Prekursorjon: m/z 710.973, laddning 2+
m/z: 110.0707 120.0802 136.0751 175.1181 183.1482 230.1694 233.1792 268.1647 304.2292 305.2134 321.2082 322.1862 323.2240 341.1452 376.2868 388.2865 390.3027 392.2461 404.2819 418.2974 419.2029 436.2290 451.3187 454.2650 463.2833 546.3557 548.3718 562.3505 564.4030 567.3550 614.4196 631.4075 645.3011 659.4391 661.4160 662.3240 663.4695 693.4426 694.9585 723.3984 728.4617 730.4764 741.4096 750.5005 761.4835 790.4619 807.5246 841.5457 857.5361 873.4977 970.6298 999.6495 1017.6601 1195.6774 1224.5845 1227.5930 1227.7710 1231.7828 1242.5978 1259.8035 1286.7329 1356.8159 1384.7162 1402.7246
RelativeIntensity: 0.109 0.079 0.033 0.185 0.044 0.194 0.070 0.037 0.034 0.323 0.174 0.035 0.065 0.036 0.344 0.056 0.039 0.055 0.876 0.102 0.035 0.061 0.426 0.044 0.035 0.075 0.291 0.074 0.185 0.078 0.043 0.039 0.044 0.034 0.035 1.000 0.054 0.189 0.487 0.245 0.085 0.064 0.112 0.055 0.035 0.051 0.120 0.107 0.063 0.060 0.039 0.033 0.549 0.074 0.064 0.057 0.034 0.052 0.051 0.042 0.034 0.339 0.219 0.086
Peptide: (+304.21)-VPLGSVIK(+304.21)
Estimated confidence: near certain, 99%
Next best: none in contention
Modifications: a TMTpro tag on the N-terminus and a TMTpro tag on K8; Chemical formula: C54[13C]14H119N11[15N]4O16; Share of listed intensity explained: 36%; Backbone bonds with an ion: 6 of 7; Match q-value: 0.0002; Source protein: Amine oxidase [flavin-containing] B (Maob, Q8BW75); Location: 289-296; Protein's organism: Mus musculus; Neutral mass: 1419.931 Da
Peak assignments:
ion	m/z
y(1) +K(+304.21)	451.3187
y(2) +I	564.4030
y(3) +V	663.4695
y(4) +S	750.5005
y(5) +G	807.5246
y(7) +PL	1017.6601
b(1) +(+304.21)-V	404.2819
b(3) +PL	614.4196
b(6) +GSV	857.5361
b(7) +I	970.6298
y(7)-H2O	999.6495
a(1)	376.2868
int. PLG	268.1647
int. PLGSV	454.2650
intact tag	305.2134

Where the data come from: Derived from Mus musculus. The proteins were cleaved with trypsin. The peptides were measured on Orbitrap Fusion Lumos.